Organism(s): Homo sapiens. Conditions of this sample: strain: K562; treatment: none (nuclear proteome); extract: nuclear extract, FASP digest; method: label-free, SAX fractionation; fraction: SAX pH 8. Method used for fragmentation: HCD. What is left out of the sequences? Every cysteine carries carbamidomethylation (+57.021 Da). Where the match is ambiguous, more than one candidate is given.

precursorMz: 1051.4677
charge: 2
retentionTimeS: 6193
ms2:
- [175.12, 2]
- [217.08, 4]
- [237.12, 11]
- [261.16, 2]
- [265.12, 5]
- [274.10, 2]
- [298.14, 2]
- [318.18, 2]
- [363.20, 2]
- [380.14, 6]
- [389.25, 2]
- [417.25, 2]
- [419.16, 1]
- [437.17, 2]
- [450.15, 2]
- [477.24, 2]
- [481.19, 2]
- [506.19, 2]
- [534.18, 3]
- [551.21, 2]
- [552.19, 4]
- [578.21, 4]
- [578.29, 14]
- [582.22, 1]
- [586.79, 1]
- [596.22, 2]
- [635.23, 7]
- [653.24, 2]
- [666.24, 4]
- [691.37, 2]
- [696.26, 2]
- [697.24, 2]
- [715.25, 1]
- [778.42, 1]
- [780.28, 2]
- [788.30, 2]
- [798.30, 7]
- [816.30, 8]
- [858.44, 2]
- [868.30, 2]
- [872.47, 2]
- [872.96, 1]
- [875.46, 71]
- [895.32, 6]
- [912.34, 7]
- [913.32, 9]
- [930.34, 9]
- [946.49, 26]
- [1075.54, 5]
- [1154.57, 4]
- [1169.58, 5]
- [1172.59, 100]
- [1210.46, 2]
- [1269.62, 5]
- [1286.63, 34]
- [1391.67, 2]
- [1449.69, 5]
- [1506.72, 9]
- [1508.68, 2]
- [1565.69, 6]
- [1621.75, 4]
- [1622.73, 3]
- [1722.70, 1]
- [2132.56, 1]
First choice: TYDTDGYNPEAPSITNTSR, probability 0.99
PTMs: none | Elemental formula: C88H132N24O36 | Calculated mass: 2100.9236 Da | Explained intensity: 85% | Cleavages seen: 15 of 18
Identified fragments: 175.12 [y1], 217.08 [internal-DT], 237.12 [a2], 265.12 [b2], 274.10 [internal-TDG], 298.14 [internal-PEA], 363.20 [y3], 380.14 [b3], 437.17 [internal-TDGY], 477.24 [y4], 481.19 [b4], 578.21 [b5-H2O], 578.29 [y5], 586.79 [y11++], 596.22 [b5], 635.23 [b6-H2O], 653.24 [b6], 691.37 [y6], 788.30 [a7], 798.30 [b7-H2O], 816.30 [b7], 858.44 [y8-NH3], 875.46 [y8], 912.34 [b8-H2O], 913.32 [b8-NH3], 930.34 [b8], 946.49 [y9], 1075.54 [y10], 1154.57 [y11-H2O], 1172.59 [y11], 1210.46 [b11-NH3], 1269.62 [y12-NH3], 1286.63 [y12], 1449.69 [y13], 1506.72 [y14], 1621.75 [y15], 1722.70 [b16-NH3]